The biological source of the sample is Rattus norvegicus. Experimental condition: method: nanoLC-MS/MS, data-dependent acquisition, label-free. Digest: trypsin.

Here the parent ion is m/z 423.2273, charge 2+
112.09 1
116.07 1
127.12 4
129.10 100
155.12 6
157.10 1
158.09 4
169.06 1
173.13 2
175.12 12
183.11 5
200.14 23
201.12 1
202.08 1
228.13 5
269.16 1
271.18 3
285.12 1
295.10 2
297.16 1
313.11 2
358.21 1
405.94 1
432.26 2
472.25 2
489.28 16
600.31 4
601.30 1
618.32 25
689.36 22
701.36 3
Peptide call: [+57.0215]-VAEGGSLR, 85%
Molecular formula: C34H60N12O13; Error: -0.3 ppm; Bond coverage: 5 of 7; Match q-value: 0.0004
Fragment matches:
m/z 112.09: imm(R-NH3)
m/z 129.10: a1
m/z 157.10: b1
m/z 158.09: y1-NH3
m/z 173.13: internal SL-CO
m/z 175.12: y1
m/z 183.11: internal SL-H2O
m/z 200.14: a2
m/z 201.12: internal SL
m/z 202.08: internal GGS
m/z 228.13: b2
m/z 271.18: y2-NH3
m/z 358.21: y3-NH3
m/z 432.26: y4
m/z 472.25: y5-NH3
m/z 489.28: y5
m/z 600.31: y6-H2O
m/z 601.30: y6-NH3
m/z 618.32: y6
m/z 689.36: y7